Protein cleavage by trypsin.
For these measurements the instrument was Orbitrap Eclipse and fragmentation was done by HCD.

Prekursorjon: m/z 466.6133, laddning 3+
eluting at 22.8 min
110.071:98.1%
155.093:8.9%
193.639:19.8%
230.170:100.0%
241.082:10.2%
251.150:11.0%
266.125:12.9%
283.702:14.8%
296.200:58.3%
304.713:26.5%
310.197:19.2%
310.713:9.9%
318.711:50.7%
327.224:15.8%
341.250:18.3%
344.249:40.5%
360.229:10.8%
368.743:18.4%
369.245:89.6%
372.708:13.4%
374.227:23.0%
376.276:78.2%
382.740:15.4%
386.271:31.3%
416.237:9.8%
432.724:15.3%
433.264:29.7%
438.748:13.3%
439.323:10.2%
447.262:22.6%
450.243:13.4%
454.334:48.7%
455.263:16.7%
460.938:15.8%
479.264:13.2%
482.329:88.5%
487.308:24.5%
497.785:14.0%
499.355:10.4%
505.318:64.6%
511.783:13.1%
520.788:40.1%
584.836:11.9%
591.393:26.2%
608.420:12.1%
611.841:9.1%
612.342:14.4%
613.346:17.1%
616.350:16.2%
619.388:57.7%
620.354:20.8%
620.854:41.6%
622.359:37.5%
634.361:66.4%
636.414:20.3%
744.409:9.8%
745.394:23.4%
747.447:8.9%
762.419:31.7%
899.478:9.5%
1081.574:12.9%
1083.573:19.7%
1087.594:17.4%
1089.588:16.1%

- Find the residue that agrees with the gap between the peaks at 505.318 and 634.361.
  The gap amounts to 129.043; the matching residue is glutamate (E) at residue mass 129.043.

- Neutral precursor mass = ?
  Take the m/z, subtract 1.00728, multiply what remains by 3, and you get 1396.818 Da.

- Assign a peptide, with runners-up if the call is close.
  [TMT6plex]-RIHQEEK[TMT6plex]
Match confidence: almost certain
Close rivals: n/a

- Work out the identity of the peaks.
  376.276 -> y1, 505.318 -> y2, 634.361 -> y3, 762.419 -> y4, 899.478 -> y5, 450.243 -> y5^2, 386.271 -> b1, 193.639 -> b1^2, 499.355 -> b2, 636.414 -> b3, 318.711 -> b3^2, 382.740 -> b4^2, 447.262 -> b5^2, 511.783 -> b6^2, 487.308 -> y2-H2O, 616.350 -> y3-H2O, 744.409 -> y4-H2O, 745.394 -> y4-NH3, 372.708 -> y4-H2O^2, 482.329 -> b2-NH3, 619.388 -> b3-NH3, 310.197 -> b3-NH3^2, 747.447 -> b4-NH3, 374.227 -> b4-NH3^2, 438.748 -> b5-NH3^2, 608.420 -> a3, 460.938 -> parent-NH3^3, 251.150 -> int(IH), 266.125 -> int(HQ), 110.071 -> imm(H), 230.170 -> whole tag

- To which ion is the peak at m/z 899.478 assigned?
  Peak m/z 899.478 -> y5: the last 5 residues (HQEEK), charge 1+.

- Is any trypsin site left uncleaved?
  Yes; the enzyme missed 1, after R1.